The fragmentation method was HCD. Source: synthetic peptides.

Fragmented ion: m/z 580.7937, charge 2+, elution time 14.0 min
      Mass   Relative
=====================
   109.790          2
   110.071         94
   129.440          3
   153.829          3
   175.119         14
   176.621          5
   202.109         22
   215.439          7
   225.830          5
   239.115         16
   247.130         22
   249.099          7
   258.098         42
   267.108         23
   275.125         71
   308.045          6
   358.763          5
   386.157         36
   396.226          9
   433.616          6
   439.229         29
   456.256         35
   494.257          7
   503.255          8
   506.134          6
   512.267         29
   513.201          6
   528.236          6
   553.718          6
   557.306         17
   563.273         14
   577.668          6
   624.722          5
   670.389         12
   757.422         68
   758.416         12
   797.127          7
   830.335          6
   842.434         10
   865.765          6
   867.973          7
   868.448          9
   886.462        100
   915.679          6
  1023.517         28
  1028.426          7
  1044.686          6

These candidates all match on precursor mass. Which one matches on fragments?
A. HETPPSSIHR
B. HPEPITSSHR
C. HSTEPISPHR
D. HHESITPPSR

Option D, HHESITPPSR.

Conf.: 0.99
Peak assignments:
* 110.071 = imm(H)
* 175.119 = y1
* 239.115 = HE-CO internal
* 247.130 = a2
* 249.099 = HE-H2O internal
* 267.108 = HE internal
* 275.125 = b2
* 386.157 = b3-H2O
* 439.229 = y4-NH3
* 456.256 = y4
* 503.255 = y9-H2O++
* 512.267 = y9++
* 557.306 = y5
* 670.389 = y6
* 757.422 = y7
* 868.448 = y8-H2O
* 886.462 = y8
* 1023.517 = y9